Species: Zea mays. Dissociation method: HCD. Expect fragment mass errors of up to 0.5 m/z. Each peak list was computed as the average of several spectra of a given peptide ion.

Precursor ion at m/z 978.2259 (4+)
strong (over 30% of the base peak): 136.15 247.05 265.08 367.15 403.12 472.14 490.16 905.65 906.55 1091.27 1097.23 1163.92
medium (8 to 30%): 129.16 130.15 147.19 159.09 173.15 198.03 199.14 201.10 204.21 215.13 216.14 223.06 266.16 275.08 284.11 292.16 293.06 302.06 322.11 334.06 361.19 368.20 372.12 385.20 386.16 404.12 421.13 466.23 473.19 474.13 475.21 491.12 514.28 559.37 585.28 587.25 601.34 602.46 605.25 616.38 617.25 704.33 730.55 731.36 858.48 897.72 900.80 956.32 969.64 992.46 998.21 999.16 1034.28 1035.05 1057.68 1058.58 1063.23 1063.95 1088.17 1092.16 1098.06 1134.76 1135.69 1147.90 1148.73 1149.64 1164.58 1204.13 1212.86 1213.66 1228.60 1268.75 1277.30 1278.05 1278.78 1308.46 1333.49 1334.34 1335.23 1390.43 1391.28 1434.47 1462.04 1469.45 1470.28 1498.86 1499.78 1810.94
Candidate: EYQSLTSYASLLEEN[Deamidated]WGKPPGHLNSDGENLLVYGK (0.80); alternatively EYQSLTSYASLLEENWGKPPGHLN[Deamidated]SDGENLLVYGK (0.15)
Matched peaks for the leading candidate: {"y1": 147.19, "y2": 204.21, "y3": 367.15, "y4": 466.23, "y9": 992.46, "y12": 1308.46, "y17(2+)": 905.65, "y18(2+)": 969.64, "y19(2+)": 998.21, "y20(2+)": 1091.27, "y21(2+)": 1148.73, "y24(2+)": 1334.34, "y26(2+)": 1434.47, "y30(3+)": 1097.23, "y32(3+)": 1163.92, "b3": 421.13, "y1-H2O": 129.16, "b2-H2O": 275.08, "b3-H2O": 403.12, "b4-H2O": 490.16, "b6-H2O": 704.33, "a2": 265.08, "imm. Y": 136.15, "imm. W": 159.09, "y3 13C": 368.20, "b3-H2O 13C": 404.12, "b4-H2O 13C": 491.12}